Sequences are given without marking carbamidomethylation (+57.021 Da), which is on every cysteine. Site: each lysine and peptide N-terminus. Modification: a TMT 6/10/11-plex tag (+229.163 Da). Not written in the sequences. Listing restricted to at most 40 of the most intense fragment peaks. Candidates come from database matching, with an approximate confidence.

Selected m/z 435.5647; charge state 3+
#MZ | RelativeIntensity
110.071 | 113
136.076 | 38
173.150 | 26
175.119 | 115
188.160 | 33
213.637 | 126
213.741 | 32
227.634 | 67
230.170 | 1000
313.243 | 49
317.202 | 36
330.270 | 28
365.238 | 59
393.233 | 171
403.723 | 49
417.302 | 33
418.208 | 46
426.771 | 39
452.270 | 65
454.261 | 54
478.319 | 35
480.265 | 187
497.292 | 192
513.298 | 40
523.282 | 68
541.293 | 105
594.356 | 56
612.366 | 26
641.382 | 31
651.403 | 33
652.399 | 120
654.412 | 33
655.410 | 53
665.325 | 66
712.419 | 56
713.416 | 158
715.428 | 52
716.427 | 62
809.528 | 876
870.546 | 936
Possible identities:
* SHSVTEPYR	0.90
Formula: C54[13C]4H90N15[15N]O18 | Theoretical neutral mass: 1303.6724 Da | Precursor mass error: -0.1 ppm | Share of listed intensity explained: 33% | Cleavages seen: 5 of 8 | From protein: Zinc finger and BTB domain-containing protein 11 (ZBTB11, O95625) | Order not fixed by the main ion series: T5-Y8
Peak annotations: 110.07 = imm H; 136.08 = imm Y; 175.12 = y1; 227.63 = b2 2+; 230.17 = cleaved tag; 317.20 = b1; 418.21 = y3-NH3; 454.26 = b2; 513.30 = a3; 523.28 = b3-H2O; 541.29 = b3; 665.33 = y5

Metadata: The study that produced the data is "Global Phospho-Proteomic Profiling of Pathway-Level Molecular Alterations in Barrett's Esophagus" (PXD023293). Sample species: Homo sapiens. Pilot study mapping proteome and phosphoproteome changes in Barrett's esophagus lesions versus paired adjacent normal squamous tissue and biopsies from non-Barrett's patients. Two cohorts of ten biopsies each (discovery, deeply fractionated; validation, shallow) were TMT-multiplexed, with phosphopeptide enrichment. Experimental condition: material: esophageal biopsy; multiplexed: Barrett's esophagus, paired adjacent normal and non-Barrett's control biopsies. Proteolytic enzyme: trypsin. Acquired on Q Exactive HF-X. The peak lists were processed by MaxQuant, which moves fragments of known charge to their 1+ m/z.